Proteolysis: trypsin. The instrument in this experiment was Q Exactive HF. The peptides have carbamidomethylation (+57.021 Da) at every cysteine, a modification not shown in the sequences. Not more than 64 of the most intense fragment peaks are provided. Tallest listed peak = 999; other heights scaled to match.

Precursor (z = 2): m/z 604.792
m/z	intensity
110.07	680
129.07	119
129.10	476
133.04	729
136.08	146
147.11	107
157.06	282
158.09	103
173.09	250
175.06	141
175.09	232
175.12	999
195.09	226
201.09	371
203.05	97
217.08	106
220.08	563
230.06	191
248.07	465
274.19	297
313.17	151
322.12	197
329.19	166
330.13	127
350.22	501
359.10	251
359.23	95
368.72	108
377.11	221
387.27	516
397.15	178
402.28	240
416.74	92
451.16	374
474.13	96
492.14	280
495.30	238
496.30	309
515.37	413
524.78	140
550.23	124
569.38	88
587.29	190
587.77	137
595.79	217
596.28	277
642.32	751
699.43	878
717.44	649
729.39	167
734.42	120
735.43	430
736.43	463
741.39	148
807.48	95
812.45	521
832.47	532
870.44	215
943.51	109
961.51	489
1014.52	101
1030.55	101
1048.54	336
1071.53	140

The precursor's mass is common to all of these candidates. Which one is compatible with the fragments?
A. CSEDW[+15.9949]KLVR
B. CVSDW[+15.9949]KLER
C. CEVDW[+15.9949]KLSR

Final answer: A, CSEDW[+15.9949]KLVR. Matched ions (b and y): 14 for A, 3 for B and 3 for C.

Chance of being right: 90%
Peak identities:
a1+	133.04
y1-NH3+	158.09
y1+	175.12
int. SE	217.08
a2+	220.08
b2-H2O+	230.06
b2+	248.07
y2+	274.19
b3-H2O+	359.10
y5++	359.23
b3+	377.11
y3+	387.27
y6++	416.74
b4-H2O+	474.13
b4+	492.14
y4+	515.37
y8++	524.78
precursor-H2O++	595.79
precursor-NH3++	596.28
y5+	717.44
y6+	832.47
y7-H2O+	943.51
y7+	961.51
y8+	1048.54